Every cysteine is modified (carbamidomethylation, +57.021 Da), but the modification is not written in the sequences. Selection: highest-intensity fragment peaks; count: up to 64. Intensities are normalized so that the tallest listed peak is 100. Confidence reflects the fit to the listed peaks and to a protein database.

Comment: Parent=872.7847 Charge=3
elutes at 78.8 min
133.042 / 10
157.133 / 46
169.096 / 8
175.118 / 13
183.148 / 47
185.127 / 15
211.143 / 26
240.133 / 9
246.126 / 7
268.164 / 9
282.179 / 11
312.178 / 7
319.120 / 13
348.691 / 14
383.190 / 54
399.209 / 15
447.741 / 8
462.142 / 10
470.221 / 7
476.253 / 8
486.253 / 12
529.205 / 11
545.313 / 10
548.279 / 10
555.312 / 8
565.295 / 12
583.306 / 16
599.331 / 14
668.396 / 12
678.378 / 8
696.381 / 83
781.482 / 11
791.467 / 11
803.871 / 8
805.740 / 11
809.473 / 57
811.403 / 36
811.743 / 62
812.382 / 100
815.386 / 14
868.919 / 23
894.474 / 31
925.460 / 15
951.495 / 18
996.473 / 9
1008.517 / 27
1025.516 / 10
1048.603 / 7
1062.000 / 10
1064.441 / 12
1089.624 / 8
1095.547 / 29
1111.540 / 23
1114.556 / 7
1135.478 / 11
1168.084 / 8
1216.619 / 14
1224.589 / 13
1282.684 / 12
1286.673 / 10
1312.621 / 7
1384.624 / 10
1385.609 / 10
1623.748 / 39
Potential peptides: {"AIPLGDSLLLPAACESGGPTPSLSHR": "99%"}
Modified residues: only the fixed ones
Mass error: -2.1 ppm
Intensity explained: 66%
Cleavages seen: 17 of 25
Protein match: HCLS1-binding protein 3 (HS1BP3, Q53T59)
Location: 274-299
Observed mass: 2615.332 Da
Annotated peaks: y16^2 = 812.382, y6 = 696.381, internal-PLGD = 383.190, internal-IP-28 = 183.148, a2 = 157.133, y16 = 1623.748, y8 = 894.474, y11 = 1095.547, y10 = 1008.517, internal-IP = 211.143, y22^2 = 1111.540, y17^2 = 868.919, y9 = 951.495, internal-PLGDSL = 583.306, y18^2 = 925.460, b2 = 185.127, y3 = 399.209, y24^2 = 1216.619, y6^2 = 348.691, y12 = 1224.589, y1 = 175.118, internal-PAACE = 529.205, b3 = 282.179, immonium C(cam) = 133.042, y13 = 1384.624, y20^2 = 1025.516, y11^2 = 548.279, internal-PAA = 240.133, internal-PLG = 268.164, y8^2 = 447.741, y23^2 = 1168.084, internal-PA = 169.096, y16-17^2 = 803.871, y9^2 = 476.253, internal-PLGDS = 470.221, y2 = 312.178

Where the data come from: The biological source of the sample is Homo sapiens. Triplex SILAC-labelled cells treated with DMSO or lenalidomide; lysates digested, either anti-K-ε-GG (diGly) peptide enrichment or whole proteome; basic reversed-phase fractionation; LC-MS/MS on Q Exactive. Experimental condition: extract: whole proteome; method: triplex SILAC (light/medium/heavy), basic reversed-phase fractionation, Q Exactive; silac mix: light lenalidomide 1 uM, medium lenalidomide 10 uM, heavy DMSO; fraction: 18. Tandem mass spectra were obtained by HCD.